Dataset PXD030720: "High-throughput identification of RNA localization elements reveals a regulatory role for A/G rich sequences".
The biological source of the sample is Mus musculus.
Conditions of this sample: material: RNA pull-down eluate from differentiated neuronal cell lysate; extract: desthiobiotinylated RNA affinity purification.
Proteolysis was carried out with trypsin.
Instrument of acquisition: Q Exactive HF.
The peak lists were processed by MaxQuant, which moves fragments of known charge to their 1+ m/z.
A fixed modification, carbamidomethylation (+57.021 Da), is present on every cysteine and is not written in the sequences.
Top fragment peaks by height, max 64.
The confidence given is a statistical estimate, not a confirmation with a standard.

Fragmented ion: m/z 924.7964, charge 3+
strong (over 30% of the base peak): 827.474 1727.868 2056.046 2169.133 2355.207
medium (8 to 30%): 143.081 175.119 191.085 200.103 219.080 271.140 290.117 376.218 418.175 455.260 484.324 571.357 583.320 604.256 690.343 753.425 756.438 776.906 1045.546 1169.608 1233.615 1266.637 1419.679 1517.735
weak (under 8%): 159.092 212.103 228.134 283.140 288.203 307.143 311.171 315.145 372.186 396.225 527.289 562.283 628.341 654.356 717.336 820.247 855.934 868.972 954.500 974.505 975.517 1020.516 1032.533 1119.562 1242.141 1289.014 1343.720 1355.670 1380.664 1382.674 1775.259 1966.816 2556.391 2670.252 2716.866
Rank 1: SMAQWLNTLPIHNFSGTALGAADTGAK 0.99
PTMs: none
Molecular formula: C122H190N34O38S
Explained intensity: 63%
Backbone bonds with an ion: 15 of 26
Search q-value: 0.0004
Source protein: Pseudouridylate synthase 1 homolog (Pus1, Q9WU56)
Position in protein: 382-408
Precursor neutral mass: 2771.367 Da
Stretches of unproven order: S1-M2, N7-L9, P10-I11, T17-L19, G20-A21, A22-D23, T24-K27
Identified fragments:
mz,ion
376.218,y4
562.283,y6
690.343,y8
975.517,y11
1032.533,y12
1119.562,y13
1266.637,y14
1380.664,y15
1517.735,y16
1727.868,y18
2056.046,y21
2169.133,y22
2355.207,y23
1242.141,y24(2+)
219.080,b2
290.117,b3
418.175,b4
604.256,b5
717.336,b6
855.934,y18-NH3(2+)
1169.608,y23-NH3(2+)
1233.615,y24-NH3(2+)
191.085,a2
143.081,internal-AA
200.103,internal-AQ
228.134,internal-LN
315.145,internal-QW
159.092,immonium W